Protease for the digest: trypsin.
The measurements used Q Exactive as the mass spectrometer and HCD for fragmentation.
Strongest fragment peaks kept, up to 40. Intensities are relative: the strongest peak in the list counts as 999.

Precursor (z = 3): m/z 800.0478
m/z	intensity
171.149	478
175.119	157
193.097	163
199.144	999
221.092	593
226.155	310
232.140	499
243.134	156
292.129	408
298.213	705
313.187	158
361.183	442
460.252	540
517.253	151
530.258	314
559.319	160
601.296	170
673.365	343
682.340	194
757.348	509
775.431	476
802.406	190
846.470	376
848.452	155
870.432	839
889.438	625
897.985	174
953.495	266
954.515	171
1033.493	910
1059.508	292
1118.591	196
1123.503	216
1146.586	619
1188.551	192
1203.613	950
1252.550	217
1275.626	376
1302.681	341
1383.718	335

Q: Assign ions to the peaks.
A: 175.119 y1 +R, 232.140 y2 +G, 361.183 y3 +E, 460.252 y4 +V, 559.319 y5 +V, 673.365 y6 +N, 802.406 y7 +E, 889.438 y8 +S, 1123.503 y10 +SM[+15.9949], 1252.550 y11 +E, 757.348 b6, 870.432 b7 +I, 1033.493 b8 +Y, 517.253 b8++, 1146.586 b9 +L, 1275.626 b10 +E, 1059.508 y10-CH4SO, 1188.551 y11-CH4SO, 1118.591 a9, 171.149 VV-CO internal, 199.144 VV internal, 243.134 EI internal, 313.187 NVV internal

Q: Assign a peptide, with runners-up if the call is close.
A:
- NIRDEEIYLESM[+15.9949]SENVVEGR (99%)

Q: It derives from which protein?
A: ABC transporter related protein (Cthe_1862, A3DGK4, Acetivibrio thermocellus), residues 291 to 310.

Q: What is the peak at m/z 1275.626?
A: m/z 1275.626 is identified as b10, representing the first 10 residues (NIRDEEIYLE), charge 1+.

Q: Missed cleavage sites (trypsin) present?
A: 1, namely after R3.

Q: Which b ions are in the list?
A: b6, b7, b8, b9 and b10.